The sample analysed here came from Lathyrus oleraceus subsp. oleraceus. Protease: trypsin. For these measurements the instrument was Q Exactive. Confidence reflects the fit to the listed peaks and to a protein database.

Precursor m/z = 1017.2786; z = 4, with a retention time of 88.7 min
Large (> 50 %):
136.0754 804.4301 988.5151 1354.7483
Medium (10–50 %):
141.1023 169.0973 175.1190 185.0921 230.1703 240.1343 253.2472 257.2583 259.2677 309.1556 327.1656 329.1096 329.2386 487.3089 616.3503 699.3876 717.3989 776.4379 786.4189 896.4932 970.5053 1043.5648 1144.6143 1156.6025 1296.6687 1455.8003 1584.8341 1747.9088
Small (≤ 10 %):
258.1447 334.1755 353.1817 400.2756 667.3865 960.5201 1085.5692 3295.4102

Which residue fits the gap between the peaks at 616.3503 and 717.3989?
The difference is 101.0486, which corresponds to threonine (T), residue mass 101.0477.

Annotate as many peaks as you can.
175.1190: y_1, 667.3865: y_5, 896.4932: y_8, 1043.5648: y_9, 1144.6143: y_10, 1354.7483: y_12, 1455.8003: y_13, 1584.8341: y_14, 1747.9088: y_15, 329.2386: b_1, 400.2756: b_2, 487.3089: b_3, 616.3503: b_4, 717.3989: b_5, 804.4301: b_6, 988.5151: b_8, 1085.5692: b_9, 1156.6025: b_10, 699.3876: b_5-18, 786.4189: b_6-18, 970.5053: b_8-18, 1296.6687: b_12-18, 776.4379: a_6, 960.5201: a_8, 141.1023: int PA-28, 169.0973: int PA, 185.0921: int SP, 240.1343: int PAA, 258.1447: int SIG, 327.1656: int SPAA, 334.1755: int GLY, 353.1817: int PSPA, 136.0754: immonium Y, 230.1703: intact tag

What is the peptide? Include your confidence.
1) [+229.1629]-VASETSPSPAASIGLYVDSGSIYETPLTFGATHLLER [99%]

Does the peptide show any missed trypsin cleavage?
Count: 0.

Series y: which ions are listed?
y1, y5, y8, y9, y10, y12, y13, y14 and y15.

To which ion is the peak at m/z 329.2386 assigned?
The ion at m/z 329.2386 is b_1, corresponding to the first residue (V), charge 1+.

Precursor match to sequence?
The m/z calculates to 1017.2769, so the error is +1.7 ppm.